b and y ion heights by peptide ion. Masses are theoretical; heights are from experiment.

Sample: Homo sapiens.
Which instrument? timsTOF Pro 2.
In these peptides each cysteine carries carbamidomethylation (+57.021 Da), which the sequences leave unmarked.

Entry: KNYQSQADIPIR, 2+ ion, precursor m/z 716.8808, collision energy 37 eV
Mz: 385.256 h: 72 label: y_3
Mz: 406.208 h: 75 label: b_3
Mz: 498.340 h: 90 label: y_4
Mz: 534.267 h: 55 label: b_4
Mz: 613.367 h: 71 label: y_5
Mz: 684.404 h: 100 label: y_6
Mz: 749.358 h: 14 label: b_6
Mz: 812.462 h: 65 label: y_7
Mz: 820.395 h: 40 label: b_7
Mz: 899.495 h: 58 label: y_8
Mz: 935.422 h: 66 label: b_8
Mz: 1027.553 h: 28 label: y_9
Mz: 1190.616 h: 30 label: y_10

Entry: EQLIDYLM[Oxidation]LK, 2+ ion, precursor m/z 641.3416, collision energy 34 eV
Mz: 258.108 h: 59 label: b_2
Mz: 371.193 h: 44 label: b_3
Mz: 407.232 h: 88 label: y_3
Mz: 520.316 h: 38 label: y_4
Mz: 683.380 h: 57 label: y_5
Mz: 798.407 h: 100 label: y_6
Mz: 911.491 h: 63 label: y_7
Mz: 1024.575 h: 5 label: y_8

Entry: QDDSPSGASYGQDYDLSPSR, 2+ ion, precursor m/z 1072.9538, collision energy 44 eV
Mz: 359.204 h: 100 label: y_3
Mz: 446.236 h: 52 label: y_4
Mz: 559.320 h: 48 label: y_5
Mz: 630.237 h: 74 label: b_6
Mz: 758.295 h: 35 label: b_8
Mz: 837.410 h: 66 label: y_7
Mz: 845.327 h: 32 label: b_9
Mz: 1137.517 h: 35 label: y_10
Mz: 1387.612 h: 76 label: y_12

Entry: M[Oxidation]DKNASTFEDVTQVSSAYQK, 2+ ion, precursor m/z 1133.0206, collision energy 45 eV
Mz: 438.235 h: 100 label: y_3
Mz: 596.304 h: 65 label: y_5
Mz: 683.336 h: 84 label: y_6
Mz: 782.404 h: 84 label: y_7
Mz: 1040.435 h: 74 label: b_9
Mz: 1155.462 h: 52 label: b_10
Mz: 1689.797 h: 94 label: y_15

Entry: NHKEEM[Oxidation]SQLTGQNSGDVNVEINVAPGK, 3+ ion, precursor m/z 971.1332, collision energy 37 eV
Mz: 301.187 h: 92 label: y_3
Mz: 372.224 h: 80 label: y_4
Mz: 557.253 h: 85 label: b_9(2+)
Mz: 585.336 h: 59 label: y_6
Mz: 607.777 h: 100 label: b_10(2+)
Mz: 638.289 h: 46 label: b_5
Mz: 698.420 h: 29 label: y_7
Mz: 757.339 h: 60 label: b_13(2+)
Mz: 785.325 h: 37 label: b_6
Mz: 800.855 h: 90 label: b_14(2+)
Mz: 827.462 h: 65 label: y_8
Mz: 849.426 h: 24 label: y_17(2+)
Mz: 886.879 h: 52 label: b_16(2+)
Mz: 936.413 h: 75 label: b_17(2+)
Mz: 1000.415 h: 42 label: b_8
Mz: 1040.573 h: 43 label: y_10
Mz: 1113.499 h: 68 label: b_9
Mz: 1270.588 h: 52 label: b_23(2+)
Mz: 1306.106 h: 50 label: b_24(2+)
Mz: 1311.690 h: 23 label: y_13
Mz: 1512.765 h: 41 label: y_15

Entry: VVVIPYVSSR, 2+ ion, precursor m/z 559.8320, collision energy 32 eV
Mz: 448.251 h: 51 label: y_4
Mz: 611.315 h: 21 label: y_5
Mz: 671.413 h: 30 label: b_6
Mz: 708.367 h: 100 label: y_6
Mz: 821.452 h: 34 label: y_7
Mz: 857.513 h: 6 label: b_8
Mz: 920.520 h: 22 label: y_8
Mz: 944.545 h: 31 label: b_9

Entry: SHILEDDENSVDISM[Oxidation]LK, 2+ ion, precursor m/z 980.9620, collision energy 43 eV
Mz: 225.098 h: 95 label: b_2
Mz: 260.197 h: 78 label: y_2
Mz: 338.182 h: 54 label: b_3
Mz: 407.232 h: 79 label: y_3
Mz: 451.266 h: 74 label: b_4
Mz: 494.264 h: 70 label: y_4
Mz: 580.309 h: 74 label: b_5
Mz: 722.375 h: 100 label: y_6
Mz: 810.363 h: 73 label: b_7
Mz: 821.444 h: 69 label: y_7
Mz: 939.405 h: 63 label: b_8
Mz: 1022.519 h: 68 label: y_9
Mz: 1140.480 h: 66 label: b_10
Mz: 1266.588 h: 43 label: y_11
Mz: 1381.615 h: 25 label: y_12

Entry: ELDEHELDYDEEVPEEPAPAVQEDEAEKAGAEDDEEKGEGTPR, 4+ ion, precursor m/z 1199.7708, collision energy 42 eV
Mz: 745.324 h: 88 label: y_14(2+)
Mz: 759.299 h: 43 label: b_12(2+)
Mz: 808.834 h: 83 label: b_13(2+)
Mz: 866.389 h: 100 label: b_7
Mz: 986.403 h: 59 label: b_16(2+)
Mz: 1144.479 h: 53 label: b_9
Mz: 1329.094 h: 65 label: y_25(2+)
Mz: 1542.182 h: 41 label: y_29(2+)
Mz: 1590.708 h: 12 label: y_30(2+)
Mz: 1616.660 h: 49 label: b_13